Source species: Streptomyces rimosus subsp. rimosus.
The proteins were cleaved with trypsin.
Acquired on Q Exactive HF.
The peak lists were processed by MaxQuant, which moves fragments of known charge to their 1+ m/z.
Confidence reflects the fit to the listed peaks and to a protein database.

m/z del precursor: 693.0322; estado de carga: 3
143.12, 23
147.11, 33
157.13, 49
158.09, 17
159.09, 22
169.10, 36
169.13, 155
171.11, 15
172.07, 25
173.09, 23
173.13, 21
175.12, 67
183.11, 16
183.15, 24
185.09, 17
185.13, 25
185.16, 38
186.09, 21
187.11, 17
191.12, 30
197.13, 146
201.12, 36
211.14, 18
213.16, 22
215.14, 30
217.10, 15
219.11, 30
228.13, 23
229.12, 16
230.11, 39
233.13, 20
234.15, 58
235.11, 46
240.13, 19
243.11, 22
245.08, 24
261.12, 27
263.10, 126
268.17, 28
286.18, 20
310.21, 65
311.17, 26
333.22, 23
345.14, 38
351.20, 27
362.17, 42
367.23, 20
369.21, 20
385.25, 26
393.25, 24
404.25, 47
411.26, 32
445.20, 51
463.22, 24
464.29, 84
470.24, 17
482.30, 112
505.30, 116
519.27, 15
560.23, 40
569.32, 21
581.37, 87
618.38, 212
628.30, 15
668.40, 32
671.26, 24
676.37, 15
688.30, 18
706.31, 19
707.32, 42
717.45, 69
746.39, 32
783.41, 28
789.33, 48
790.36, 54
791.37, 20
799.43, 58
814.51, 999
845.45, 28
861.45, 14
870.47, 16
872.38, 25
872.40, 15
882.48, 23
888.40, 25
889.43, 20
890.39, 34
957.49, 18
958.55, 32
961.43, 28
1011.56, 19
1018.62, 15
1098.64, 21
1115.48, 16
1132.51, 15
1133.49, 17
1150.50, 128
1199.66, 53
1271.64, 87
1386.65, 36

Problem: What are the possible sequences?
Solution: FDVTQDTTANGLPVITAVSK [99%]

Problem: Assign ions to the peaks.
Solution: 143.12 -> internal-GL-CO, 147.11 -> y1, 158.09 -> internal-AN-CO, 169.10 -> internal-VS-H2O, 169.13 -> internal-PV-CO, 171.11 -> internal-GL, 172.07 -> internal-NG, 173.09 -> internal-TA, 173.13 -> internal-VT-CO, 183.11 -> internal-VT-H2O, 183.15 -> internal-LP-CO, 185.16 -> internal-VI-CO, 186.09 -> internal-AN, 187.11 -> internal-VS, 197.13 -> internal-PV, 201.12 -> internal-VT, 211.14 -> internal-LP, 213.16 -> internal-VI, 215.14 -> internal-IT, 230.11 -> internal-TQ, 234.15 -> y2, 235.11 -> a2, 243.11 -> internal-ANG, 263.10 -> b2, 268.17 -> internal-GLP, 286.18 -> internal-ITA, 310.21 -> internal-LPV, 333.22 -> y3, 345.14 -> internal-TQD, 362.17 -> b3, 385.25 -> internal-VITA, 404.25 -> y4, 411.26 -> internal-PVIT, 463.22 -> b4, 482.30 -> internal-PVITA, 505.30 -> y5, 581.37 -> internal-PVITAV, 618.38 -> y6, 688.30 -> b6-H2O, 706.31 -> b6, 717.45 -> y7, 799.43 -> y16-NH3++, 814.51 -> y8, 890.39 -> b8-H2O, 961.43 -> b9-H2O, 1098.64 -> y11, 1150.50 -> b11

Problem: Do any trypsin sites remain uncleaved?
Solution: The peptide contains none.

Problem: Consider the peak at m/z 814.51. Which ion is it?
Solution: At m/z 814.51: y8, corresponding to the last 8 residues (PVITAVSK), charge 1+.

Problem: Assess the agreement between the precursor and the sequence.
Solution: That is an error of +0.4 ppm, since the calculated m/z is 693.0319.

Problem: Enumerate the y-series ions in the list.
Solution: y1, y2, y3, y4, y5, y6, y7, y8 and y11.